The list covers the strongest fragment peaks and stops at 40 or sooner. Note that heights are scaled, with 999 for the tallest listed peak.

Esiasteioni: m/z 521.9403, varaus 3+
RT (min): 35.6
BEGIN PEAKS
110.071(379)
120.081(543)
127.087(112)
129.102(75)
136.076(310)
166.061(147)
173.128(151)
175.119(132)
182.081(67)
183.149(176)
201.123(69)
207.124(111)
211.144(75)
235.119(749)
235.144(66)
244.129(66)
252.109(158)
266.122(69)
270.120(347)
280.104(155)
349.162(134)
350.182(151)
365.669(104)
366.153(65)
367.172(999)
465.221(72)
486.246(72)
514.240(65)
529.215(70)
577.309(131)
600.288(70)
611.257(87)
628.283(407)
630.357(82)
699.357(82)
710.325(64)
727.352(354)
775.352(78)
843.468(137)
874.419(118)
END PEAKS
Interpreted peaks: 270.120 (y2 +HN), 367.172 (y3 +P), 577.309 (y5 +PI), 514.240 (b4), 628.283 (b5 +N), 727.352 (b6 +V), 874.419 (b7 +F), 252.109 (y2-18), 349.162 (y3-18), 611.257 (b5-17), 710.325 (b6-17), 235.144 (a2), 486.246 (a4), 600.288 (a5), 699.357 (a6), 183.149 (IP-28 internal), 207.124 (PH-28 internal), 211.144 (IP internal), 235.119 (PH internal), 366.153 (NHN internal), 465.221 (NHNV internal), 529.215 (YNHN internal), 110.071 (immonium H), 120.081 (immonium F), 136.076 (immonium Y)
Best candidate: VYNHNVFIPIPHN (high, 99%)
Mods: none
Calculated monoisotopic mass: 1562.7994 Da
Precursor mass error: -0.2 ppm
Matched intensity: 78%
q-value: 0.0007
Neutral mass: 1562.799 Da
Residues the ladder does not order: V1-H4, P9-I10, H12-N13

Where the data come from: The origin of the sample is Scylla paramamosain. enzyme=trypsin. The instrument was Orbitrap Fusion Lumos, and the fragmentation method was HCD.